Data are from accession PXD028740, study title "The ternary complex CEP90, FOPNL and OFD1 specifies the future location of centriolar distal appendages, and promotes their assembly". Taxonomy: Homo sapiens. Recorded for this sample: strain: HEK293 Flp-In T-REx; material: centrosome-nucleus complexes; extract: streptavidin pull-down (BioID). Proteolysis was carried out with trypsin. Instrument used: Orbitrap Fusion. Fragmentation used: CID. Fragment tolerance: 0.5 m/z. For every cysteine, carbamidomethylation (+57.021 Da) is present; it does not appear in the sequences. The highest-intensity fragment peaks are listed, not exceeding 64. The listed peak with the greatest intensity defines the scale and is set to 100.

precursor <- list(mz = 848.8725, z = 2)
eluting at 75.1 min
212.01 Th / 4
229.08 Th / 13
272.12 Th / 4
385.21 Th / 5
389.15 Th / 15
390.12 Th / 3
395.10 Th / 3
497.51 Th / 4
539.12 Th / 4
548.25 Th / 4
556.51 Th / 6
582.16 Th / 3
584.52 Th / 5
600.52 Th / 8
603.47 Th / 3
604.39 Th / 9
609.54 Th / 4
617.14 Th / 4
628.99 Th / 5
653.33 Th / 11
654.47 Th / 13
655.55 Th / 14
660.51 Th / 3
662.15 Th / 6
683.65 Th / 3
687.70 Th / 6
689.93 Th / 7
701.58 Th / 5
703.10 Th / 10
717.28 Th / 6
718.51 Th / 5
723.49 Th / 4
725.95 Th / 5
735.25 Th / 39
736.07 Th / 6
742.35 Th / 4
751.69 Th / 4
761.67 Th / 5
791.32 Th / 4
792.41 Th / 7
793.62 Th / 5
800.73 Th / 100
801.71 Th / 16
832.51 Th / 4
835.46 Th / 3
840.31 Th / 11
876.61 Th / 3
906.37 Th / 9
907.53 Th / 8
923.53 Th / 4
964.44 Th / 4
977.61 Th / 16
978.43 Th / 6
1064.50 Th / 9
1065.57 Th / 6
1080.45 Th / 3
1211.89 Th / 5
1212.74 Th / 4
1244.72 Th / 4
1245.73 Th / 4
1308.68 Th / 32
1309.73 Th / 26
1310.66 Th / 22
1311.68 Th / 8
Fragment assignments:
y3 +RPL: 385.21
y4 +Y: 548.25
y8: 977.61
y9 +S: 1064.50
y11 +PF: 1308.68
b3 +NNC: 389.15
b2-NH3: 212.01
b2 or y2: 229.08
y12++ or b12++: 735.25
b8 or y7: 906.37
b3 iso1: 390.12
y8 iso1: 978.43
y9 iso1: 1065.57
y11 iso1: 1309.73
Best match: NNCPFSADENYRPL
Conf.: confident, 99%
Other contenders: -
Chemical formula: C72H105N21O25S
Theoretical neutral mass: 1695.7311 Da
Error: -0.4 ppm
Matched intensity: 32%
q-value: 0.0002
Protein match: Pericentriolar material 1 protein (PCM1, Q15154)
Organism: Homo sapiens
Measured neutral mass: 1695.730 Da
Cleavage: one end was not made by the enzyme
Residues the ladder does not order: N1-C3, P4-F5, A7-N10, R12-L14